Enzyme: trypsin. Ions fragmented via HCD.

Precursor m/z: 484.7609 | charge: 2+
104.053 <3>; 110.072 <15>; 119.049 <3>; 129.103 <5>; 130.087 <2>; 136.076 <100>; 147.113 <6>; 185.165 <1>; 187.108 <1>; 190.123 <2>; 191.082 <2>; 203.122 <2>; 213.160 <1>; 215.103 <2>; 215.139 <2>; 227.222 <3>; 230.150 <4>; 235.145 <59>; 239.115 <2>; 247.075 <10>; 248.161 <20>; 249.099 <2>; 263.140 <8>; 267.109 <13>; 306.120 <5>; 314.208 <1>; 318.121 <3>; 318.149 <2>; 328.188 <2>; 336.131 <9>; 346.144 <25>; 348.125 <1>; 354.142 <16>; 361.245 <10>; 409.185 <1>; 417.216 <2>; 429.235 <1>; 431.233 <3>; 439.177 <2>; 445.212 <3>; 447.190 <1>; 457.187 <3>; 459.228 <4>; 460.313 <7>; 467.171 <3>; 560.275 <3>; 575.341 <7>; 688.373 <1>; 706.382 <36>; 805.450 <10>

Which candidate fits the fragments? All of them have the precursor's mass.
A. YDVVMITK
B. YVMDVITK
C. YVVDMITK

Option B.

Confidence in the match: 99%
Identified fragments:
ion	m/z
y1 +K	147.113
y2 +T	248.161
y3 +I	361.245
y4 +V	460.313
y5 +D	575.341
y6 +M	706.382
y7 +V	805.450
b2 +YV	263.140
y1-H2O	129.103
y1-NH3	130.087
y2-H2O	230.150
y6-H2O	688.373
a2	235.145
int(VI-CO)	185.165
int(DV-CO)	187.108
int(VI)	213.160
int(DV)	215.103
int(IT)	215.139
int(MD)	247.075
int(VIT)	314.208
int(DVI)	328.188
int(VMD)	346.144
int(DVIT)	429.235
int(VMDV)	445.212
int(MDVI)	459.228
M immonium	104.053
Y immonium	136.076